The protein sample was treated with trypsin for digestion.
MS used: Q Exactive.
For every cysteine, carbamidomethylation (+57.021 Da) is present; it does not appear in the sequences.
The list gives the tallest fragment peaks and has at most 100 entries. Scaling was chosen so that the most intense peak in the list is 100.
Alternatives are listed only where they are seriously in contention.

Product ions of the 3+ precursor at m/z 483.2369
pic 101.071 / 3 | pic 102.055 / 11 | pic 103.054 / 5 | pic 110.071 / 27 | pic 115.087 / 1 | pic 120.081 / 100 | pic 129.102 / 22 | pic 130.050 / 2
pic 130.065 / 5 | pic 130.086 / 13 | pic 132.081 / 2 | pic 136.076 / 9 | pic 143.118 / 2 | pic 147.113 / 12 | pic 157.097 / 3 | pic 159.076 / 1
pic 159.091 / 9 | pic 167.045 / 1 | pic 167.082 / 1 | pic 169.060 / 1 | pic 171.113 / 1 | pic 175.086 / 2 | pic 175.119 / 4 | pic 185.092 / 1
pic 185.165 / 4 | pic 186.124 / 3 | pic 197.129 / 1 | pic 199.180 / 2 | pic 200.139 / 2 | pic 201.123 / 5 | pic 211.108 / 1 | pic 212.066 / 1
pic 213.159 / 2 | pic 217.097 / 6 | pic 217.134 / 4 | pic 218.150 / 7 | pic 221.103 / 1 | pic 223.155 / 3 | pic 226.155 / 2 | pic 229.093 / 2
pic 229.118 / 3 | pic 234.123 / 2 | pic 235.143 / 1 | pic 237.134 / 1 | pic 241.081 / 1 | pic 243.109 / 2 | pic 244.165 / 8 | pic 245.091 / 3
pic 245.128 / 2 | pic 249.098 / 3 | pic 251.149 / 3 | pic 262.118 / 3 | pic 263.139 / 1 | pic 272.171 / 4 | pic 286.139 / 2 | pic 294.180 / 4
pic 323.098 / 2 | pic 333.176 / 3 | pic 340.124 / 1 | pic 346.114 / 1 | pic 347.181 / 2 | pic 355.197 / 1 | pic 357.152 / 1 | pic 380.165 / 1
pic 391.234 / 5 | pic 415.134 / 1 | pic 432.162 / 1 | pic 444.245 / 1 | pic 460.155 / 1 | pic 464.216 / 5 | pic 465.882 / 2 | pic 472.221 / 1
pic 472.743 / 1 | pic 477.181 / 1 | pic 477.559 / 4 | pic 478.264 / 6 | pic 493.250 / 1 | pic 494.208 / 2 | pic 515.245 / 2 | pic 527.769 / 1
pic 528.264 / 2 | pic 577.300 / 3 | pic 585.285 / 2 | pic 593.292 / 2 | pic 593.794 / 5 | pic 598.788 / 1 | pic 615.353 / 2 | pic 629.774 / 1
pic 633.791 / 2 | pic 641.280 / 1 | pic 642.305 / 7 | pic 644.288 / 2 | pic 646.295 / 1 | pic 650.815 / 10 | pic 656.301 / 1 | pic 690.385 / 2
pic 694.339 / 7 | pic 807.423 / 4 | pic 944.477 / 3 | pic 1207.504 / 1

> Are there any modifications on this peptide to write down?
None to report.

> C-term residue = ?
Residue: lysine (K).

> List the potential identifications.
FNNQHITDSPFK
Chance of being right: 99%
Runners-up: none found

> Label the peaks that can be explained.
120.081 -> F immonium, 110.071 -> H immonium, 129.102 -> y(1)-H2O, 130.086 -> y(1)-NH3, 147.113 -> y(1), 650.815 -> y(11) 2+, 694.339 -> y(6), 478.264 -> y(4), 391.234 -> y(3), 593.794 -> y(10) 2+, 294.180 -> y(2), 477.559 -> precursor-NH3 3+, 807.423 -> y(7), 217.134 -> internal PF-CO, 251.149 -> internal HI, 245.091 -> b(2)-NH3, 157.097 -> internal SP-CO, 262.118 -> b(2), 101.071 -> Q immonium, 944.477 -> y(8), 223.155 -> internal HI-CO, 585.285 -> y(10)-NH3 2+, 243.109 -> internal NQ, 229.093 -> internal NN, 593.292 -> y(5), 234.123 -> a(2), 245.128 -> internal PF, 528.264 -> y(9)-NH3 2+, 494.208 -> internal NNQH, 357.152 -> internal NNQ, 380.165 -> internal NQH, 472.743 -> y(8) 2+, 641.280 -> b(5), 185.092 -> internal SP, 167.082 -> internal SP-H2O, 527.769 -> y(9)-H2O 2+, 493.250 -> internal NQHI

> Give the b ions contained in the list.
b2 and b5.

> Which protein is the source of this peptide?
Bm6990 (Bm6990, A0A1U7F3R9), residues 1856 to 1867 (other genes whose proteins hold it: 1).

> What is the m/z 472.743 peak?
You are looking at y(8) 2+ at m/z 472.743, which corresponds to the last 8 residues (HITDSPFK), charge 2+.